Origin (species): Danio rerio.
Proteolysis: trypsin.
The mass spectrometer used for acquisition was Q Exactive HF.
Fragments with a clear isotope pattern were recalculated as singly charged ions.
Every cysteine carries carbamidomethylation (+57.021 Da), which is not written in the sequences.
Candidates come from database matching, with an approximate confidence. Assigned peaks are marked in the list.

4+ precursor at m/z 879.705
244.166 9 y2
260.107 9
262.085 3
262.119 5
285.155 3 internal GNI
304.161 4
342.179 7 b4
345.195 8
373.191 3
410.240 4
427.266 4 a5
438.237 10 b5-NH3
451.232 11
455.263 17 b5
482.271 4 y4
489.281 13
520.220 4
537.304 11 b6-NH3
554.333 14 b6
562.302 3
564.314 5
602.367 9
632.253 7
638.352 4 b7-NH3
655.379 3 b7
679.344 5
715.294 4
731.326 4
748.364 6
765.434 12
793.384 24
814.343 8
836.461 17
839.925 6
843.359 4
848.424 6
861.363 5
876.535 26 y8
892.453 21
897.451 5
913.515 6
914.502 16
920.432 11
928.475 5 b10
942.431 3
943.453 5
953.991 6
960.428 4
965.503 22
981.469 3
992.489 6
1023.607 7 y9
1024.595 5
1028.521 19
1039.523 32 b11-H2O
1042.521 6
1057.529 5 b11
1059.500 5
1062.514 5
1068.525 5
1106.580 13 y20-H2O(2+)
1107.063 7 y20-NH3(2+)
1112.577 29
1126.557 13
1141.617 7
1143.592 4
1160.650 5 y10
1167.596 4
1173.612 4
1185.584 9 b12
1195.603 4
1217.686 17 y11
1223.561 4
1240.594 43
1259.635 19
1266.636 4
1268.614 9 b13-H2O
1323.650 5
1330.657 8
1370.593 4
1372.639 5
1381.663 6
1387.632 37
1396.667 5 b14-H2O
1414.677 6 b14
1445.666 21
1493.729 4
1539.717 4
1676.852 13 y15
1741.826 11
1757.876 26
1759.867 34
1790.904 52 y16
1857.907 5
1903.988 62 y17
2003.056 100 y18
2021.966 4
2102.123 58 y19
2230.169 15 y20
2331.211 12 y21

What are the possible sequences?
AVGNIVTGTDEQTQVVLNCDALGHFPALLTHPK [very high, 99%]

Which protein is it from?
Importin subunit alpha (kpna4, Q7ZVY9), residues 307 to 339.

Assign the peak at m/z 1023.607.
m/z 1023.607 represents y9, namely the last 9 residues (FPALLTHPK), charge 1+.

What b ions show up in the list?
b4, b5, b6, b7, b10, b11, b12 and b14.